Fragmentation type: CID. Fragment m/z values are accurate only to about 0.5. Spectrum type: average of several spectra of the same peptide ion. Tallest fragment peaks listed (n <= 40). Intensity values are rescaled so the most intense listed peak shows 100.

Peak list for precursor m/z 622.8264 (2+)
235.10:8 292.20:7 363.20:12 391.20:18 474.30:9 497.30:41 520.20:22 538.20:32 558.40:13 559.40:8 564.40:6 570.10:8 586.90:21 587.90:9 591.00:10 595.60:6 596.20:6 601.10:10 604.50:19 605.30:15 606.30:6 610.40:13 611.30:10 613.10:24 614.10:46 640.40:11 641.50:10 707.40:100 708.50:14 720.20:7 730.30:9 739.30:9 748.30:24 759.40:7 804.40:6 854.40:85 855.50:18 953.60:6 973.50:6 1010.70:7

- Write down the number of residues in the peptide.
  12 residues.

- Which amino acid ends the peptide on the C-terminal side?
  R (arginine).

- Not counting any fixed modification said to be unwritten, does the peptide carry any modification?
  Yes. On the peptide: oxidation on M1.

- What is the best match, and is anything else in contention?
    M[+15.9949]SGVFPLPGAPR (prob. 99%)

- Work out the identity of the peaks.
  {"707.40": "y7", "854.40": "y8", "614.10": "p-H2O²⁺", "497.30": "y5", "538.20": "b5", "748.30": "b7", "520.20": "b5-H2O", "391.20": "b4", "855.50": "y8 iso1", "708.50": "y7 iso1", "610.40": "y6", "363.20": "a4", "730.30": "b7-H2O", "235.10": "b2", "1010.70": "y10", "292.20": "b3", "973.50": "b10", "953.60": "y9"}

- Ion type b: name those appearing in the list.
  b2, b3, b4, b5, b7 and b10.

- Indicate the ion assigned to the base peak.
  mz=707.40; ion=y7; description=the last 7 residues (PLPGAPR), charge 1+

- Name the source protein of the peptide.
  Splicing factor U2AF 59 kDa subunit (prp2, P36629), residues 152 to 163.